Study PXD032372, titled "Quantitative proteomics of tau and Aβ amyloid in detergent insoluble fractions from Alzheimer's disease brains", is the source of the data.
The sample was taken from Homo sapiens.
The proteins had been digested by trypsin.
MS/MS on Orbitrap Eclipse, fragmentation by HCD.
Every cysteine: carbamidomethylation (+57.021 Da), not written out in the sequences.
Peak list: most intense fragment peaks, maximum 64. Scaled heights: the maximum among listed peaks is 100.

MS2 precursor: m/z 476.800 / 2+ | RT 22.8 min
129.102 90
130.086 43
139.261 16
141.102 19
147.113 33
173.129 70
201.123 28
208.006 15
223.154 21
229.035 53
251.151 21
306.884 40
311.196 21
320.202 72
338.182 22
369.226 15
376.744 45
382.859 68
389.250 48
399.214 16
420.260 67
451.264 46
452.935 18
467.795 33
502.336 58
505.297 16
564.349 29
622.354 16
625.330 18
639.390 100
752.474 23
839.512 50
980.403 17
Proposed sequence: LSIHINKK [very strong, 99%]
Elemental formula: C43H77N13O11
Theoretical neutral mass: 951.5866 Da
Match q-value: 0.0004
Protein: Metabotropic glutamate receptor 5 (GRM5, P41594)
Position in protein: 933-940
Neutral mass: 951.585 Da
Explained peaks: 147.113: y1 | 389.250: y3 | 502.336: y4 | 639.390: y5 | 320.202: y5²⁺ | 752.474: y6 | 376.744: y6²⁺ | 839.512: y7 | 420.260: y7²⁺ | 201.123: b2 | 451.264: b4 | 564.349: b5 | 129.102: y1-H2O | 130.086: y1-NH3 | 173.129: a2 | 467.795: prec-H2O²⁺ | 223.154: int(IH-CO) | 251.151: int(IH) | 338.182: int(SIH)